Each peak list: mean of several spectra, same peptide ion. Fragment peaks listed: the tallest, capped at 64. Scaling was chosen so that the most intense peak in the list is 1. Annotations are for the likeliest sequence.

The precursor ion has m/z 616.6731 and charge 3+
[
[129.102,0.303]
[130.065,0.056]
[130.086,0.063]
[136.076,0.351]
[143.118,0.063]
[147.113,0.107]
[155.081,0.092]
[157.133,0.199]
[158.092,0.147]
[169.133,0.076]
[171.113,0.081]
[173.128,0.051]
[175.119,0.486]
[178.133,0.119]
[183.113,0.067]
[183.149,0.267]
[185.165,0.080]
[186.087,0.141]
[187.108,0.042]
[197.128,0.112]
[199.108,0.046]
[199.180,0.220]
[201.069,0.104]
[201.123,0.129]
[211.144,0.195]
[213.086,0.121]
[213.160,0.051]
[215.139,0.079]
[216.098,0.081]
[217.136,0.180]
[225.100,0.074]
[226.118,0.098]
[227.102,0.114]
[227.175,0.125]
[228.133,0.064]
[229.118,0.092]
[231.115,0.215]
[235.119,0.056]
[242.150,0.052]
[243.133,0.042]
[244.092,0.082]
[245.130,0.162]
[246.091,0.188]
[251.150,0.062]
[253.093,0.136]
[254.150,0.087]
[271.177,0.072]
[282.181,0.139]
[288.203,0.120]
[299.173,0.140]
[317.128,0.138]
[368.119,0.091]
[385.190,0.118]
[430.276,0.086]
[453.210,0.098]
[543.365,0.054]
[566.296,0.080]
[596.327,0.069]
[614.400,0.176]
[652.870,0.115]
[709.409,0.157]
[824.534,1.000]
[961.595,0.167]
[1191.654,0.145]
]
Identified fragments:
824.534 y8
175.119 y1
614.400 y6
961.595 y9
709.409 y13 2+
158.092 y1-NH3
1191.654 y11
282.181 int PLA
288.203 y2
652.870 y12 2+
368.119 int DDH
430.276 y4
271.177 y2-NH3
596.327 y11 2+
543.365 y5
Candidate: MN(+0.98)AIIIDDHPLAIAAIR
Posterior probability: 99%
Modifications: deamidation on N2
Molecular formula: C82H138N22O24S
Calculated monoisotopic mass: 1846.9975 Da
Matched intensity: 35%
Protein: DNA-binding transcriptional activator EvgA (evgA, P0ACZ4)
Protein positions: 1-17
Protein's organism: Escherichia coli

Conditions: Sample source (organism): Escherichia coli. Tandem mass spectra were obtained by HCD.